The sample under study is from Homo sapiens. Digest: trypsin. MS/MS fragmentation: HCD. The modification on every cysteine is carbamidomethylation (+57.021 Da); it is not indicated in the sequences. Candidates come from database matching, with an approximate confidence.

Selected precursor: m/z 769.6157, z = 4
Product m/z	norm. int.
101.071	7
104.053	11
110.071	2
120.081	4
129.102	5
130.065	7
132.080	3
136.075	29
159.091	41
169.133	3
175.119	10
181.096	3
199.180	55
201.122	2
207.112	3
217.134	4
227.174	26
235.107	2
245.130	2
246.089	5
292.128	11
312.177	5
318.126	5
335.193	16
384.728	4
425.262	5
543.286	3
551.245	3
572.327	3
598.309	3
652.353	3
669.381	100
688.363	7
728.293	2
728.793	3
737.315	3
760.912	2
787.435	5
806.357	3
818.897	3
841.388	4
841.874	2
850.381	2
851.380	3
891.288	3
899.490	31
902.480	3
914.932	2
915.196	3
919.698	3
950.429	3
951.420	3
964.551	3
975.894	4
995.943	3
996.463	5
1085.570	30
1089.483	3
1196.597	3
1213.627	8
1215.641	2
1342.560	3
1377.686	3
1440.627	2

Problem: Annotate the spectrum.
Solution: y1 +R at 175.119, y2 +H at 312.177, y3 +L at 425.262, y4 +F at 572.327, y5 +P at 669.381, y5 2+ at 335.193, y6 2+ +V at 384.728, y7 +M at 899.490, y8 +W at 1085.570, y8 2+ at 543.286, y9 +Q at 1213.627, y23 3+ at 950.429, b2 +LL at 227.174, b7 at 806.357, b15 2+ at 850.381, b17 2+ +YQ at 995.943, y5-NH3 at 652.353, y9-NH3 at 1196.597, b15-NH3 2+ at 841.874, a2 at 199.180, internal-VT at 201.122, internal-AY-CO at 207.112, internal-LM-CO at 217.134, internal-AY at 235.107, internal-LM at 245.130, internal-MN at 246.089, internal-YQ at 292.128, internal-WM at 318.126, Q immonium at 101.071, M immonium at 104.053, H immonium at 110.071, F immonium at 120.081, Y immonium at 136.075, W immonium at 159.091

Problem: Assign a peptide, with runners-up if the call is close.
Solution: LLMNSCSEDKYVTSAYQWMVPFLHR
Est. probability: 99%

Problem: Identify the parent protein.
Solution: NBAS subunit of NRZ tethering complex (NBAS, A2RRP1), residues 917 to 941.

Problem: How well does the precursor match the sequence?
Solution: Theoretical m/z = 769.6186, thus error = -3.8 ppm.

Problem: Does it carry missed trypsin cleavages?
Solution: Total missed: 1 (after K10).

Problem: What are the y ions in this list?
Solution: y1, y2, y3, y4, y5, y6, y7, y8, y9 and y23.